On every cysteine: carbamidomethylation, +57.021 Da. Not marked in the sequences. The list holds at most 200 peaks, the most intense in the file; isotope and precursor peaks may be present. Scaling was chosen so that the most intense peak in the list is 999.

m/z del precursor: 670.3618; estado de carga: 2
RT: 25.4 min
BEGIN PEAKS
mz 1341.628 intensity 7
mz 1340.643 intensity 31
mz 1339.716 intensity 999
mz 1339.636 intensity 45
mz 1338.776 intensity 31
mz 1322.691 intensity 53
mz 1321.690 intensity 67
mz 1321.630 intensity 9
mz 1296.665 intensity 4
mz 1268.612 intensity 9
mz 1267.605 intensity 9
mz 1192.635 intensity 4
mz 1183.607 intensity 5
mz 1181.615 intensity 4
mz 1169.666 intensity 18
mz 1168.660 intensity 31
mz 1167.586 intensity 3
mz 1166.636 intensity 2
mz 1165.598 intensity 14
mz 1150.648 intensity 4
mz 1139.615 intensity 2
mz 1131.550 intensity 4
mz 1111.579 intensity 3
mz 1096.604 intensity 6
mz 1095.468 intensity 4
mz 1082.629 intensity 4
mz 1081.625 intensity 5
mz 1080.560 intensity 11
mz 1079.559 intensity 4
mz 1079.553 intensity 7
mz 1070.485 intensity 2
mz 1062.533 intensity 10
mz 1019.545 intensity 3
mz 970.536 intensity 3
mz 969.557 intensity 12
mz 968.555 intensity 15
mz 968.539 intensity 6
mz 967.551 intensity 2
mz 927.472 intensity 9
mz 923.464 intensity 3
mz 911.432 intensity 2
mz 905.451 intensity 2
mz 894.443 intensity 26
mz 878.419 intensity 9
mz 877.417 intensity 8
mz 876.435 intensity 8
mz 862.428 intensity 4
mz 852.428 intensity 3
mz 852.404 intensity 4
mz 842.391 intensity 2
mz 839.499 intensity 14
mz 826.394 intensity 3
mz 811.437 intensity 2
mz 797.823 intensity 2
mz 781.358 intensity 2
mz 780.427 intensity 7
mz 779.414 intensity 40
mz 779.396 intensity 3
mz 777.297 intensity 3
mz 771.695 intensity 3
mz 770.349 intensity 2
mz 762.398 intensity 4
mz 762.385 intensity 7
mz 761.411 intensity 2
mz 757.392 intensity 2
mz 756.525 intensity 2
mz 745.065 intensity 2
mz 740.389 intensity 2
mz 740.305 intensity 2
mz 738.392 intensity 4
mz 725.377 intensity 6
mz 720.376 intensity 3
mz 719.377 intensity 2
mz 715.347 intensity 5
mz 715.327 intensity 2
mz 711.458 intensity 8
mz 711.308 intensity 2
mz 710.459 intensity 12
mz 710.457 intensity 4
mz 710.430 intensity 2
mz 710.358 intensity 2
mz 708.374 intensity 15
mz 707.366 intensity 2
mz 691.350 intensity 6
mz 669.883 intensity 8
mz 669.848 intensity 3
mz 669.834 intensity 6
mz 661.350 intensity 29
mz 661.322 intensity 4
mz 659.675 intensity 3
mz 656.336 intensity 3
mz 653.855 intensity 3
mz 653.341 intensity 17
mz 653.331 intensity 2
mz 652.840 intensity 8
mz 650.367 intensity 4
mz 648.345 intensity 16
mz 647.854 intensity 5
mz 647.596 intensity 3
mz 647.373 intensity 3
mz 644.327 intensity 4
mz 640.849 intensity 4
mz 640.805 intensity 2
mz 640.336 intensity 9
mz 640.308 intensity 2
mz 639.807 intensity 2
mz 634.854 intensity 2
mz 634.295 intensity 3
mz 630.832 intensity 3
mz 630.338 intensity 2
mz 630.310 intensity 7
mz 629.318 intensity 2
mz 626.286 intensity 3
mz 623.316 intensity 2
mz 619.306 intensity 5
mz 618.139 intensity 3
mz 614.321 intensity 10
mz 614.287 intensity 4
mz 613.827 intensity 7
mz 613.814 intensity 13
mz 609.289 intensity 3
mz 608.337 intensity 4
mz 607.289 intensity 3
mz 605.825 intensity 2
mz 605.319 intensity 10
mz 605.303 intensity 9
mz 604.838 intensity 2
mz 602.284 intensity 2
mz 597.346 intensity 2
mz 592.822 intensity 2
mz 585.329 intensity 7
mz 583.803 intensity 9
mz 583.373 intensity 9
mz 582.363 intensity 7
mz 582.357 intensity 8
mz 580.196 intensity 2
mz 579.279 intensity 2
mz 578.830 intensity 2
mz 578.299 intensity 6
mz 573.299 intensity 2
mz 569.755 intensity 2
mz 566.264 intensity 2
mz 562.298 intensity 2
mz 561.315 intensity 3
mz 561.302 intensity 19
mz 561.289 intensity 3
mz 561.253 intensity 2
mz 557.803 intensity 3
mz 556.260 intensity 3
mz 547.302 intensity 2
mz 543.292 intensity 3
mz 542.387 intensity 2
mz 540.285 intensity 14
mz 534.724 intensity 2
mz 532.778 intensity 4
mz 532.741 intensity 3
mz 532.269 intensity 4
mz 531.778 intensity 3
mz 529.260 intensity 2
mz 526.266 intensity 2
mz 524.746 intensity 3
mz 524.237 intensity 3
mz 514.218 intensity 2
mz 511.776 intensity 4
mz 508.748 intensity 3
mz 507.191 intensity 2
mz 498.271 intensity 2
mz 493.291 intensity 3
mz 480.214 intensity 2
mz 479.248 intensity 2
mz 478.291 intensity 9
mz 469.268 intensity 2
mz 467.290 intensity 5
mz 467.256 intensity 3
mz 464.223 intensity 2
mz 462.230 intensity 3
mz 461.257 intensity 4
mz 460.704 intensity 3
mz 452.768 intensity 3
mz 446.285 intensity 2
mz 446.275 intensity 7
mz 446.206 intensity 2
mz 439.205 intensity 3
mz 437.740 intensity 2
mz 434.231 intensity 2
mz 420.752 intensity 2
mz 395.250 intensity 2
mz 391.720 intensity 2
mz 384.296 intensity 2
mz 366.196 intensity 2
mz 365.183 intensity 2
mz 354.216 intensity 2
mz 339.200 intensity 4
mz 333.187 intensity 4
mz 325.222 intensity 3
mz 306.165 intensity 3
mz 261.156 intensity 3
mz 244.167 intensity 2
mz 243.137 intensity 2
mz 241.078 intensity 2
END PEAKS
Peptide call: LFGKDATEFRR (very likely, 90%)
Mass error: +3.4 ppm | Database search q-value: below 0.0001 | Precursor neutral mass: 1338.709 Da
Peak labels: 1339.72 is precursor, 779.41 is y6, 661.35 is precursor-H2O++, 894.44 is y7, 561.30 is b5, 708.37 is y5, 540.29 is y9++, 1165.60 is b10, 613.81 is y10++, 1062.53 is y9-NH3, 614.32 is y10++ M+1, 605.30 is y10-NH3++, 478.29 is y3, 878.42 is y7-NH3 M+1, 876.44 is y7-H2O, 877.42 is y7-NH3, 762.39 is y6-NH3, 446.28 is b4, 691.35 is y5-NH3, 1079.56 is y9, 862.43 is b8, 511.78 is y8++, 461.26 is y3-NH3, 543.29 is b5-H2O, 261.16 is b2, 439.21 is y7-NH3++, 531.78 is y9-NH3++, 761.41 is y6-H2O
Further peaks fit a co-eluting peptide: AVSIEEKPLQPK (2+, m/z 669.89): 244.17 is y2, 582.36 is y5, 710.46 is y6, 839.50 is y7, 967.55 is b9, 968.54 is y8, 1081.63 is y9, 1168.66 is y10

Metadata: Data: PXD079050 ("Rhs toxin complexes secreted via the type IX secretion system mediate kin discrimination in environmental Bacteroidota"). Sample source (organism): Chryseobacterium nematophagum. Experimental condition: material: culture supernatant (secreted proteins); time: overnight culture; extract: TCA precipitation. enzyme=trypsin. MS/MS acquired on timsTOF HT.